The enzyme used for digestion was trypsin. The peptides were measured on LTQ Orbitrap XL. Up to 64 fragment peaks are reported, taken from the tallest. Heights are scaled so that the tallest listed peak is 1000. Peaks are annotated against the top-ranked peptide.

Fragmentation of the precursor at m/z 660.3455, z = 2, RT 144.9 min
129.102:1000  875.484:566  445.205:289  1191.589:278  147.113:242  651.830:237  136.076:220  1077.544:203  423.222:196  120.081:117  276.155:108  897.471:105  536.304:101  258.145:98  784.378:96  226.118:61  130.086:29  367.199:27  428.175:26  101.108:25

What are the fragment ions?
147.11 [y1], 276.16 [y2], 423.22 [y3], 536.30 [y4], 875.48 [y7], 1077.54 [y9], 1191.59 [y10], 445.21 [b4], 784.38 [b7], 897.47 [b8], 129.10 [y1-H2O], 130.09 [y1-NH3], 258.15 [y2-H2O], 226.12 [b2-NH3], 428.18 [b4-NH3], 101.11 [a1], 651.83 [parent-NH3(2+)], 120.08 [imm F]

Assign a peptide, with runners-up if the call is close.
  KNSDPLEIFEK 0.99